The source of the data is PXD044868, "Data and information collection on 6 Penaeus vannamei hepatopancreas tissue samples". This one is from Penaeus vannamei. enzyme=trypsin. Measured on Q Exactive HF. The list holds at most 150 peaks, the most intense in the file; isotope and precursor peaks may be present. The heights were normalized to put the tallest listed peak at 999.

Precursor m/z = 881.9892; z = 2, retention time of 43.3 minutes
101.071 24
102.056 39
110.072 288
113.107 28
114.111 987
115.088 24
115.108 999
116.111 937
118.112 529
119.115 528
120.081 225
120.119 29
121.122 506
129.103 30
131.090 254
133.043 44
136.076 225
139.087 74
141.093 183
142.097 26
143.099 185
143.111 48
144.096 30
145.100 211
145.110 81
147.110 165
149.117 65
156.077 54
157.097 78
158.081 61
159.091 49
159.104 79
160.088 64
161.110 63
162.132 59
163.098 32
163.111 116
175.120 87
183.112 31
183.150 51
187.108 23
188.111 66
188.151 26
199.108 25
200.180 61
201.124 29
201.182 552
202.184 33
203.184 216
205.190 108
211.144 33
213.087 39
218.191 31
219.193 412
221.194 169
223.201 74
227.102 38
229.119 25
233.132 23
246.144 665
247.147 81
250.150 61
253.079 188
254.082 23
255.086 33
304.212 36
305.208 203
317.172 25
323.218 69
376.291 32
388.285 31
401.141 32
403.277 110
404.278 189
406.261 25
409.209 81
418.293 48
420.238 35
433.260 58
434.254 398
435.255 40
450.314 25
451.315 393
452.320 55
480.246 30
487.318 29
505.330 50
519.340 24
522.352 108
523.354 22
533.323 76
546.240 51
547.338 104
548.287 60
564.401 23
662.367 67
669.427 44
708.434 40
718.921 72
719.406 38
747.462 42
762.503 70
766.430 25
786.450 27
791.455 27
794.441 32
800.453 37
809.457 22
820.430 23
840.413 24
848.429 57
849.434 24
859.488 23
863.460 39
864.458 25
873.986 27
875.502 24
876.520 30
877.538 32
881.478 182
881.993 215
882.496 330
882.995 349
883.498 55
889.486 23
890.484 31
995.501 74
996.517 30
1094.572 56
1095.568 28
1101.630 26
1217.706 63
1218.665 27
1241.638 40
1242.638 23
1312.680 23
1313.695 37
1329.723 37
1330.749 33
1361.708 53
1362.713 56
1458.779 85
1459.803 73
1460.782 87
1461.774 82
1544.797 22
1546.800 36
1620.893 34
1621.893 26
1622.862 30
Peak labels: 451.315 -> y1, 522.352 -> y2, 669.427 -> y3, 1101.630 -> y7, 1329.723 -> y9, 434.254 -> b1, 533.323 -> b2, 662.367 -> b3, 848.429 -> b5, 995.501 -> b6, 1094.572 -> b7, 1241.638 -> b8, 1312.680 -> b9, 406.261 -> a1, 505.330 -> a2, 820.430 -> a5, 881.993 -> precursor^2, 102.056 -> imm(E), 113.107 -> reporter, 114.111 -> reporter, 115.108 -> reporter, 116.111 -> reporter, 118.112 -> reporter, 119.115 -> reporter, 120.119 -> reporter, 121.122 -> reporter, 435.255 -> b1 13C, 452.320 -> y1 13C, 523.354 -> y2 13C, 849.434 -> b5 13C, 882.496 -> precursor^2 13C, 882.995 -> precursor^2 13C2, 883.498 -> precursor^2 13C3, 1095.568 -> b7 13C, 1242.638 -> b8 13C
Peptide call: [iTRAQ8plex]-EVEGEFVFAK[iTRAQ8plex]
Posterior probability: 99%
Lower-ranked matches: -
Modifications: an iTRAQ 8-plex tag on the N-terminus and an iTRAQ 8-plex tag on K10; Formula: C68[13C]14H127N17[15N]2O23; Calculated mass: 1761.9763 Da; Intensity explained: 45%; Measured neutral mass: 1761.964 Da; Residues whose order the peaks leave open: G4-E5